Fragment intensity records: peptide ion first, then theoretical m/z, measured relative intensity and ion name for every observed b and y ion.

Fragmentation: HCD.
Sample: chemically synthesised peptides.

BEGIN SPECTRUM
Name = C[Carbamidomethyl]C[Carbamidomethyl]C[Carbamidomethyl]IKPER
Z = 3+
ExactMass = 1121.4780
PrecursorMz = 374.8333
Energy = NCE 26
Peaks
175.119, 21 <y1> | 201.111, 12 <y3²⁺> | 265.158, 11 <y4²⁺> | 304.162, 5 <y2> | 321.069, 20 <b2> | 321.700, 6 <y5²⁺> | 401.214, 100 <y3> | 401.716, 37 <y6²⁺>
481.099, 20 <b3> | 481.731, 48 <y7²⁺> | 529.309, 21 <y4> | 594.183, 1 <b4> | 642.393, 10 <y5> | 802.424, 2 <y6>
END SPECTRUM

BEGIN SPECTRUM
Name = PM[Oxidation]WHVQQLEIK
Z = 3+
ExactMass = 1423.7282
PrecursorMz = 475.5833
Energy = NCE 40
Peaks
147.113, 100 <y1> | 245.095, 20 <b2> | 260.197, 45 <y2> | 284.620, 7 <b4²⁺> | 389.239, 11 <y3> | 398.184, 22 <b6²⁺> | 431.175, 10 <b3> | 462.213, 26 <b7²⁺>
497.788, 6 <y8²⁺> | 502.324, 8 <y4> | 568.234, 23 <b4> | 630.382, 4 <y5> | 667.302, 10 <b5> | 758.441, 7 <y6> | 795.361, 8 <b6> | 857.509, 5 <y7>
END SPECTRUM

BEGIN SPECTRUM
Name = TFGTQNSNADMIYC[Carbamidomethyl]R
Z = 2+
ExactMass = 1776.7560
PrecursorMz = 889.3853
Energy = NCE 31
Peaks
175.119, 19 <y1> | 249.123, 43 <b2> | 306.145, 22 <b3> | 335.150, 32 <y2> | 407.193, 11 <b4> | 498.213, 100 <y3> | 535.251, 4 <b5> | 611.297, 39 <y4>
742.337, 70 <y5> | 857.364, 56 <y6> | 928.402, 52 <y7> | 1042.444, 57 <y8> | 1129.476, 82 <y9> | 1243.519, 99 <y10> | 1371.578, 28 <y11> | 1472.626, 11 <y12>
1529.647, 30 <y13>
END SPECTRUM

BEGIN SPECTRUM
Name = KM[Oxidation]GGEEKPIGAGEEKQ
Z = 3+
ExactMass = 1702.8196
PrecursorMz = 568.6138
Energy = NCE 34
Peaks
147.076, 100 <y1> | 275.171, 25 <y2> | 276.138, 9 <b2> | 333.159, 2 <b3> | 388.684, 3 <b7²⁺> | 390.181, 2 <b4> | 404.214, 13 <y3> | 437.210, 18 <b8²⁺>
464.740, 38 <y9²⁺> | 493.752, 12 <b9²⁺> | 519.223, 13 <b5> | 522.263, 2 <b10²⁺> | 533.257, 2 <y4> | 557.782, 4 <b11²⁺> | 586.292, 3 <b12²⁺> | 590.278, 20 <y5>
648.266, 27 <b6> | 650.814, 11 <b13²⁺> | 661.315, 14 <y6> | 686.341, 3 <y13²⁺> | 714.852, 16 <y14²⁺> | 715.335, 27 <b14²⁺> | 718.337, 68 <y7> | 776.361, 28 <b7>
779.383, 13 <b15²⁺> | 788.370, 12 <y15²⁺> | 831.421, 17 <y8> | 928.473, 30 <y9> | 986.498, 3 <b9>
END SPECTRUM

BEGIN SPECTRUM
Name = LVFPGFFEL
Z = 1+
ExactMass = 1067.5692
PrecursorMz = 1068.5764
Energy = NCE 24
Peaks
213.160, 1 <b2> | 360.228, 1 <b3> | 408.213, 1 <y3> | 514.302, 3 <b5> | 555.281, 1 <y4> | 661.371, 14 <b6> | 709.356, 100 <y6> | 808.439, 12 <b7>
856.424, 47 <y7> | 937.482, 11 <b8>
END SPECTRUM

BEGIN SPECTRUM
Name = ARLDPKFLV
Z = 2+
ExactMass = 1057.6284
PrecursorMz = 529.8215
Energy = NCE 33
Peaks
118.086, 1 <y1> | 228.146, 2 <b2> | 228.632, 1 <b4²⁺> | 231.170, 13 <y2> | 277.158, 1 <b5²⁺> | 341.206, 7 <b6²⁺> | 378.239, 1 <y3> | 414.740, 25 <b7²⁺>
456.257, 100 <b4> | 471.282, 19 <b8²⁺> | 506.334, 1 <y4> | 553.309, 8 <b5> | 603.386, 8 <y5> | 681.404, 24 <b6> | 828.473, 8 <b7> | 941.557, 1 <b8>
END SPECTRUM